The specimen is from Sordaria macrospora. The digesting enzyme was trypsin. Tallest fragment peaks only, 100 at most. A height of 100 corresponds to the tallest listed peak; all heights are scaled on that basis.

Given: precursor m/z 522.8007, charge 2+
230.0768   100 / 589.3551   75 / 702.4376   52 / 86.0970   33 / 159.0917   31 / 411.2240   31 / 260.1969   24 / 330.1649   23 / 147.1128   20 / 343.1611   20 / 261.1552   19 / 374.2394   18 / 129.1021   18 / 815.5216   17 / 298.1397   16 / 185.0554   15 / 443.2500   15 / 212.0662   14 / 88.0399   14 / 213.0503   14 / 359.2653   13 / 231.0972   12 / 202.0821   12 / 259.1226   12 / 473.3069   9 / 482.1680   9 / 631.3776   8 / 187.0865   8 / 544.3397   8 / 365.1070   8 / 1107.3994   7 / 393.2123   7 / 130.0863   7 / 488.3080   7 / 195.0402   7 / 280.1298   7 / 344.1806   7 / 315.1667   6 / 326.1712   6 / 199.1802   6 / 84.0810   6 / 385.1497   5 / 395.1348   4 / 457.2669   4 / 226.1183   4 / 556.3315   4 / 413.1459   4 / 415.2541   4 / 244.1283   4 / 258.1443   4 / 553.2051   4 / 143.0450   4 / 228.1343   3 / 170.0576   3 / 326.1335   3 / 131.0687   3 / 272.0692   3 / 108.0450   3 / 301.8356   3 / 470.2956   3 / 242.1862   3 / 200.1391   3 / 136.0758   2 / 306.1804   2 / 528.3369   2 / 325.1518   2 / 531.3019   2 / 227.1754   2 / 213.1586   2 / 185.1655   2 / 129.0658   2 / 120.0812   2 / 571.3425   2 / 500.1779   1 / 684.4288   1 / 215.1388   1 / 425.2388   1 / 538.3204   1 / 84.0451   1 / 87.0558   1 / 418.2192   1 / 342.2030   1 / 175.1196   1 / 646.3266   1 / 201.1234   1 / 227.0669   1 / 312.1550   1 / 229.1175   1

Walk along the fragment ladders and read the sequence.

Charge 2+ and m/z 522.8007 put the neutral mass of the precursor at 1043.587 Da.

y ladder, read from the C-terminal end, beginning with water plus a proton (19.018):
y1 147.1128: +128.0950 = K
y2 260.1969: +113.0841 = L/I
y3 359.2653: +99.0684 = V
y4 488.3080: +129.0427 = E
y5 589.3551: +101.0471 = T
y6 702.4376: +113.0825 = L/I
y7 815.5216: +113.0840 = L/I
Subtracting the last y ion from MH+: 229.07 = a gap (could be D + N, in either order)

b ladder, starting at 1.007 for a proton, read from the N-terminus:
b2 230.0768: +229.0695 = a gap (could be D + N, in either order)
b3 343.1611: +113.0843 = L/I

Together the steps give [gap 229.0695]LLTEVLK, with each open stretch written as its mass. I and L are not distinguished.

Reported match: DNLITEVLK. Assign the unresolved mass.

The gap of 229.0695 is DN, calculated 229.070.
Total: 1043.586 Da calculated, 1043.587 Da from the precursor.

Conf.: very strong, 99%
Fragment matches: 147.11 [y1]; 260.20 [y2]; 359.27 [y3]; 488.31 [y4]; 589.36 [y5]; 702.44 [y6]; 815.52 [y7]; 230.08 [b2]; 343.16 [b3]; 129.10 [y1-H2O]; 130.09 [y1-NH3]; 242.19 [y2-H2O]; 470.30 [y4-H2O]; 571.34 [y5-H2O]; 684.43 [y6-H2O]; 212.07 [b2-H2O]; 213.05 [b2-NH3]; 325.15 [b3-H2O]; 326.13 [b3-NH3]; 88.04 [a1]; 202.08 [a2]; 315.17 [a3]; 185.17 [int(VL-CO)]; 199.18 [int(LI-CO)]; 200.14 [int(NL-CO)]; 201.12 [int(EV-CO)]; 213.16 [int(VL)]; 215.14 [int(IT)]; 227.18 [int(LI)]; 228.13 [int(NL)]; 229.12 [int(EV)]; 231.10 [int(TE)]; 312.16 [int(TEV-H2O)]; 326.17 [int(ITE-H2O)]; 330.16 [int(TEV)]; 342.20 [int(EVL)]; 344.18 [int(ITE)]; 443.25 [int(ITEV)]; 457.27 [int(LITE)]; 84.05 [imm E-H2O]; 84.08 [imm K-NH3]; 86.10 [imm L/I]; 87.06 [imm N]